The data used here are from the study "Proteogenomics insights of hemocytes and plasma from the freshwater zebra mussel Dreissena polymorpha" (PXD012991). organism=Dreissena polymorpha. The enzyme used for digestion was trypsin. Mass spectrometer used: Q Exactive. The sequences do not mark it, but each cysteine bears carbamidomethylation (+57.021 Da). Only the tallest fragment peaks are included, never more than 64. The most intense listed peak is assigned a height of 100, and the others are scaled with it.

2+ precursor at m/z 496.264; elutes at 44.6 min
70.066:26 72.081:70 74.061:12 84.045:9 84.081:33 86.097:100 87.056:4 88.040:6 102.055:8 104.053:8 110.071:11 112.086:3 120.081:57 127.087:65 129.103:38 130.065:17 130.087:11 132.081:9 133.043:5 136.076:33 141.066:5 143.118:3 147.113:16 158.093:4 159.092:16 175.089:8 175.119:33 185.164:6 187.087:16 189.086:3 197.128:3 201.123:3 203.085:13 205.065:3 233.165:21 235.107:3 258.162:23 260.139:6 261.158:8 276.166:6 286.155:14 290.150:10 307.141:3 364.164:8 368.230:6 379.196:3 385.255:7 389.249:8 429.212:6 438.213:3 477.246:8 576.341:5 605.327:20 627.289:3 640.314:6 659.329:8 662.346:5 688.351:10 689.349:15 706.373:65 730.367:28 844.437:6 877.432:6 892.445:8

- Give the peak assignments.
  y1 at 175.119, y2 at 276.166, y3 at 389.249, y5 at 605.327, y6 at 706.373, y7 at 892.445, b2 at 286.155, y1-NH3 at 158.093, y6-NH3 at 689.349, y7-NH3 2+ at 438.213, a2 at 258.162, TS internal at 189.086, imm. V at 72.081, imm. T at 74.061, imm. E-H2O at 84.045, imm. L/I at 86.097, imm. E at 102.055, imm. R-NH3 at 112.086, imm. W at 159.092

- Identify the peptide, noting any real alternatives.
  VWTSELTR (prob. 99%)

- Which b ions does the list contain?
  b2.

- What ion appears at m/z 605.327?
  The ion observed at m/z 605.327 is y5. It represents the last 5 residues (SELTR), charge 1+.

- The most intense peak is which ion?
  m/z 86.097 is labelled imm. L/I, which refers to the immonium ion of leucine or isoleucine.

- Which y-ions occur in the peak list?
  y1, y2, y3, y5, y6 and y7.